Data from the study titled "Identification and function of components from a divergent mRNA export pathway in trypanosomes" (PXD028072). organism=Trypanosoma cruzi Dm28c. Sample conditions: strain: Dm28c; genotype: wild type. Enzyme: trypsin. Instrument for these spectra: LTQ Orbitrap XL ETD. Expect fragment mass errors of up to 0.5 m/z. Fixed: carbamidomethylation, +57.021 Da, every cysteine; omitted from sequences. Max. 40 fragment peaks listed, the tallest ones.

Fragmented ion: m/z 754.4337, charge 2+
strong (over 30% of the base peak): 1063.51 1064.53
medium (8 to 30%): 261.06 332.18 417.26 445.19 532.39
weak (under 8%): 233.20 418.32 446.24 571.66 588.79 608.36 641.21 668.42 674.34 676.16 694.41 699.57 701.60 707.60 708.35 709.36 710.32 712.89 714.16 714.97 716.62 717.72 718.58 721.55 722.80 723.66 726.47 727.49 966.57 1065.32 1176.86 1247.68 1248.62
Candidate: FLAIPPITTIMYK
Reliability: 90%
Modified residues: none; Chemical formula: C74H118N14O17S; Calculated mass: 1506.8520 Da; Mass error: +0.6 ppm; Share of listed intensity explained: 79%; Bonds covered: 4 of 12; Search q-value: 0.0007; Organism: Trypanosoma cruzi; Precursor neutral mass: 1506.853 Da; Residues the ladder does not order: F1-L2, P6-K13
What each peak is:
m/z 966.57: y8
m/z 1063.51: y9
m/z 532.39: y9++
m/z 588.79: y10++
m/z 1247.68: y11
m/z 261.06: b2
m/z 332.18: b3
m/z 445.19: b4
m/z 233.20: a2
m/z 417.26: a4
m/z 446.24: b4 iso1
m/z 1064.53: y9 iso1
m/z 1248.62: y11 iso1